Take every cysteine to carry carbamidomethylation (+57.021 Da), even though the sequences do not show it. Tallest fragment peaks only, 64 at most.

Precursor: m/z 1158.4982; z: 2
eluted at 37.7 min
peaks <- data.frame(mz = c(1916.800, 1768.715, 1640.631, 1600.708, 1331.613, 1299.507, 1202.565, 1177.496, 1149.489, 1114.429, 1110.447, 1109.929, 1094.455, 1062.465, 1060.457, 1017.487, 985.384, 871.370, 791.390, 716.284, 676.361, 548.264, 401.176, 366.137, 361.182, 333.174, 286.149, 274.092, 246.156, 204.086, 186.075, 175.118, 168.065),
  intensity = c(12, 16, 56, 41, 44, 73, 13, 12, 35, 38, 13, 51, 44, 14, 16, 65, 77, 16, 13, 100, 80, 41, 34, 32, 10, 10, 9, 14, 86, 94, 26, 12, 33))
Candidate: REDEGEPGDEGQPEDKGSQEK (prob. 0.90)
Calculated mass: 2314.9786 Da
Protein's organism: Macaca mulatta
Observed mass: 2314.982 Da
Order not shown by the fragments: R1-E2, E4-E6, P7-D9, G11-Q12, P13-E14, G17-K21
Annotation: 286.149 -> b2 | 401.176 -> b3 | 548.264 -> y5 | 676.361 -> y6 | 716.284 -> b6 | 791.390 -> y7 | 985.384 -> b9 | 1017.487 -> y9 | 1114.429 -> b10 | 1149.489 -> p-H2O 2+ | 1202.565 -> y11 | 1299.507 -> b12 | 1331.613 -> y12 | 1600.708 -> y15 | 1640.631 -> b15 | 1768.715 -> b16

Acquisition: Species listed for the study: Macaca mulatta and Rattus norvegicus. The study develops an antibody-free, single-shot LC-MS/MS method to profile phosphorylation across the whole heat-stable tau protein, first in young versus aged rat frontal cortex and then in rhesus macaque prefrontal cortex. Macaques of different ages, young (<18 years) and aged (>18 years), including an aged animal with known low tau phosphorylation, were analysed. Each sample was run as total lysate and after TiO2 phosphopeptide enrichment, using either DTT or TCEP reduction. Sample details: material: dorsolateral prefrontal cortex; time: 19.5 years of age; age group: aged, low tau phosphorylation; extract: heat-stable fraction, TiO2 phosphopeptide enrichment. Digestion protease: trypsin. Instrument for these spectra: Q Exactive.